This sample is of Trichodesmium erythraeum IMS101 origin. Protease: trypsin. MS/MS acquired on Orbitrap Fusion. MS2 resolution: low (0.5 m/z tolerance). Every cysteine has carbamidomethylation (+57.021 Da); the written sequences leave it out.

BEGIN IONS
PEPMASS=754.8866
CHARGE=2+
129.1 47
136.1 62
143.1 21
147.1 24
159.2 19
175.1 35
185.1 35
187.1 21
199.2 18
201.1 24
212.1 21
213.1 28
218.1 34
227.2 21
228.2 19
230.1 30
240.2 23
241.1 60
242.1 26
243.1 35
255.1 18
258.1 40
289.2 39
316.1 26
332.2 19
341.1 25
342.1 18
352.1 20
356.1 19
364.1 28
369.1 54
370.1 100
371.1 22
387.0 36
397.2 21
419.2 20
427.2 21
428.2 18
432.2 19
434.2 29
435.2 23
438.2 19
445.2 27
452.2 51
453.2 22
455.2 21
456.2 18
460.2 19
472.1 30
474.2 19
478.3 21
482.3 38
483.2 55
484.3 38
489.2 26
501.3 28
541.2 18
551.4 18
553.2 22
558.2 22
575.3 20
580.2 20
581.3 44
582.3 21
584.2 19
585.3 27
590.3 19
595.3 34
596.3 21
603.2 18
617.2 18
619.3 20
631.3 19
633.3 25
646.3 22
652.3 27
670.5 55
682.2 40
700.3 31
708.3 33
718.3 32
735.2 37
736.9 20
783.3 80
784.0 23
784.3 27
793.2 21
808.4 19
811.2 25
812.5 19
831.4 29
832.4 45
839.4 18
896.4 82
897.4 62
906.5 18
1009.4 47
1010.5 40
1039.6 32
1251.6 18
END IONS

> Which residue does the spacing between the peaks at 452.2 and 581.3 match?
The spacing comes out at 129.1. That corresponds to glutamate (E), residue mass 129.0.

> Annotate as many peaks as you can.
{"147.1": "y1 +K", "218.1": "y2 +A", "289.2": "y3 +A", "452.2": "y4 +Y", "581.3": "y5 +E", "652.3": "y6 +A", "783.3": "y7 +M", "896.4": "y8 +L", "1009.4": "y9 +L", "1251.6": "y11 +EL", "258.1": "b2 +QE", "387.0": "b3 +E", "129.1": "y1-H2O", "201.1": "y2-NH3", "434.2": "y4-H2O", "241.1": "b2-NH3", "369.1": "b3-H2O", "370.1": "b3-NH3", "482.3": "b4-H2O", "483.2": "b4-NH3", "595.3": "b5-H2O", "708.3": "b6-H2O", "839.4": "b7-H2O", "230.1": "a2", "585.3": "a5", "136.1": "immonium Y", "371.1": "b3-NH3 isotope", "582.3": "y5 isotope"}

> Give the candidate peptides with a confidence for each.
QEELLLMAEYAAK [0.99]

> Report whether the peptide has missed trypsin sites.
Count: 0.

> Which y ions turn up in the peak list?
y1, y2, y3, y4, y5, y6, y7, y8, y9 and y11.